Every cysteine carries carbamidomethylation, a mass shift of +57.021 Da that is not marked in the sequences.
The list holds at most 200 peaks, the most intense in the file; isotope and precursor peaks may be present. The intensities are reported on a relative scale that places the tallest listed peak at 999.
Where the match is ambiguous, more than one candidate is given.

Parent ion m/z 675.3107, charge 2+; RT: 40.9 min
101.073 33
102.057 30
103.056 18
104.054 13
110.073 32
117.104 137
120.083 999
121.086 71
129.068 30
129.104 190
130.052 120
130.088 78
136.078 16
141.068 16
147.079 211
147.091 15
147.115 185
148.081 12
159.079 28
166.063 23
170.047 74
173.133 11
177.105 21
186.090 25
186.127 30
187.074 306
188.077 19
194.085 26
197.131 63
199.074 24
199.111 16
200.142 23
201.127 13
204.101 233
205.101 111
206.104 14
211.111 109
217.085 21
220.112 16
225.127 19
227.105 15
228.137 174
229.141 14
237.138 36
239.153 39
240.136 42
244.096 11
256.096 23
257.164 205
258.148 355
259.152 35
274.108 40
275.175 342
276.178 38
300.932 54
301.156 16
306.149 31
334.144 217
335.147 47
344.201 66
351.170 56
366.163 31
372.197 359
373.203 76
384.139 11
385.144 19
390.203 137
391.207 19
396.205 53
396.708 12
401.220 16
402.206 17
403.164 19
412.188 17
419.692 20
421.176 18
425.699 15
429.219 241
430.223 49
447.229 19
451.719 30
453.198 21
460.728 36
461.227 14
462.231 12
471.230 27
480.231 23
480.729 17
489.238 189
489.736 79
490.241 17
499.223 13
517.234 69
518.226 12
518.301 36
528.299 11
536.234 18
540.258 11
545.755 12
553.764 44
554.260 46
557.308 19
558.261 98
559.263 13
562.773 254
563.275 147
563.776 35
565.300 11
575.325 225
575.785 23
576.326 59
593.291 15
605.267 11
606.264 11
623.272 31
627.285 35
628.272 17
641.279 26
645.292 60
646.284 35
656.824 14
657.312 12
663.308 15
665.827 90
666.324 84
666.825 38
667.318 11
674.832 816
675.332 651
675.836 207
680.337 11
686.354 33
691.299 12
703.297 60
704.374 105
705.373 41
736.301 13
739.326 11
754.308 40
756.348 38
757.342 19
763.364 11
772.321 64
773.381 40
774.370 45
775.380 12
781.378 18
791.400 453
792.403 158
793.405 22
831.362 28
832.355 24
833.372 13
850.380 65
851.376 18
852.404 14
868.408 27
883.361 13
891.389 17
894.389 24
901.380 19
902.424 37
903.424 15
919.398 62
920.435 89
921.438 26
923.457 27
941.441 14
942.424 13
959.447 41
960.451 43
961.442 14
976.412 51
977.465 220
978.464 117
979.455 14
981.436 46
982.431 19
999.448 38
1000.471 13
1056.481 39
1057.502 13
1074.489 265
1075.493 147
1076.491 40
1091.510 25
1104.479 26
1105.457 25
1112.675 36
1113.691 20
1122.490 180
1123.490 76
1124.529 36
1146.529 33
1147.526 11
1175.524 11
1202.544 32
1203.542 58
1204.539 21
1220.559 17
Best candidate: VQPMHSTSMFGQ
Assignment confidence: secure
Elemental formula: C57H88N16O18S2 | Error: +12.2 ppm | Share of listed intensity explained: 26% | Measured neutral mass: 1348.607 Da
Fragment ions: 101.073 = imm(Q), 104.054 = imm(M), 110.073 = imm(H), 120.083 = imm(F), 121.086 = imm(F) M+1, 129.068 = y1-H2O, 130.052 = y1-NH3, 147.079 = y1, 148.081 = y1 M+1, 186.090 = y2-H2O, 187.074 = y2-NH3, 188.077 = y2-NH3 M+1, 200.142 = a2, 204.101 = y2, 211.111 = b2-NH3, 228.137 = b2, 229.141 = b2 M+1, 334.144 = y3-NH3, 335.147 = y3-NH3 M+1, 351.170 = y3, 366.163 = int PMH, 425.699 = b8-H2O^2, 453.198 = int PMHS, 565.300 = a5, 593.291 = b5, 641.279 = int PMHSTS, 663.308 = b6-NH3, 739.326 = y7-H2O, 763.364 = b7-H2O, 781.378 = b7, 868.408 = b8, 894.389 = y8, 981.436 = b9-H2O, 982.431 = b9-H2O M+1, 999.448 = b9, 1104.479 = y10-H2O, 1105.457 = y10-NH3, 1122.490 = y10, 1123.490 = y10 M+1, 1146.529 = b10, 1147.526 = b10 M+1, 1203.542 = b11, 1204.539 = b11 M+1

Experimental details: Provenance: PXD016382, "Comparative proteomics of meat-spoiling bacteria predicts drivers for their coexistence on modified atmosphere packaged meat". Sample details: material: bacterial cells; medium: meat simulation medium; time: exponential growth phase. The enzyme used for digestion was trypsin. The instrument was Q Exactive HF-X, and the fragmentation method was HCD.